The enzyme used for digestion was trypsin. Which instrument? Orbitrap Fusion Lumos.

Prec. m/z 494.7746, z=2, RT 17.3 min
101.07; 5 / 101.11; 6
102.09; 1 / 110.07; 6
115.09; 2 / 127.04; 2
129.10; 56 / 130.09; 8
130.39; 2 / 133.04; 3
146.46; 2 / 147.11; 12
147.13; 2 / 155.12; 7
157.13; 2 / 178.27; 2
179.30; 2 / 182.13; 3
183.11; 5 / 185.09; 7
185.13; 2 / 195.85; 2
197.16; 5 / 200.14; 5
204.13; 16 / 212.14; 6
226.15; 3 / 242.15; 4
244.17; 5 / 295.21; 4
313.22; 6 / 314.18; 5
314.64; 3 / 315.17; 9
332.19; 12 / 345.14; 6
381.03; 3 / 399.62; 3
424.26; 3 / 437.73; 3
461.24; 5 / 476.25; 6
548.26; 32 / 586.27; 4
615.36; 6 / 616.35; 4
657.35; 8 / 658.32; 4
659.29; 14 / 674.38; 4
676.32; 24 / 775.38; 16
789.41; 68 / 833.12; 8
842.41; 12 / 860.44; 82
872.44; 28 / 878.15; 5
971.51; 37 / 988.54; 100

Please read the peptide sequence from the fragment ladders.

The precursor has m/z 494.7746 and charge 2+, which gives a neutral mass of 987.535 Da.

The y ladder begins at 19.018 (water plus a proton) and is read from the C-terminus:
y1 147.11: +128.09 = K
y2 204.13: +57.02 = G
y3 332.19: +128.06 = Q
y4 461.24: +129.05 = E
y5 548.26: +87.02 = S
y6 676.32: +128.06 = Q
y7 789.41: +113.09 = L/I
y8 860.44: +71.03 = A
Delta (MH+ - last y): 128.10 = K

b ions: N-terminus first, starting mass one proton (1.007):
b2 200.14: +199.13 = a mass that would fit A + K
b3 313.22: +113.08 = L/I
b? 657.35: +344.13 = an unread stretch
Step from the final b ion to the whole peptide (MH+ - H2O): 313.18 = an unread stretch

The spectrum is assigned to KALQSEQGK, calculated mass 987.535 Da. Caveat: nothing in these steps tells L from I.

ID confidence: 99%
Marked peaks: 147.11 [y1], 204.13 [y2], 332.19 [y3], 461.24 [y4], 548.26 [y5], 676.32 [y6], 789.41 [y7], 860.44 [y8], 200.14 [b2], 313.22 [b3], 657.35 [b6], 129.10 [y1-H2O], 130.09 [y1-NH3], 314.18 [y3-H2O], 315.17 [y3-NH3], 658.32 [y6-H2O], 659.29 [y6-NH3], 182.13 [b2-H2O], 183.11 [b2-NH3], 295.21 [b3-H2O], 424.26 [b4-NH3], 212.14 [b4-H2O++], 101.11 [a1], 988.54 [precursor], 157.13 [AL-CO internal], 185.13 [AL internal], 242.15 [LQ internal], 345.14 [QSE internal], 101.07 [imm(Q)]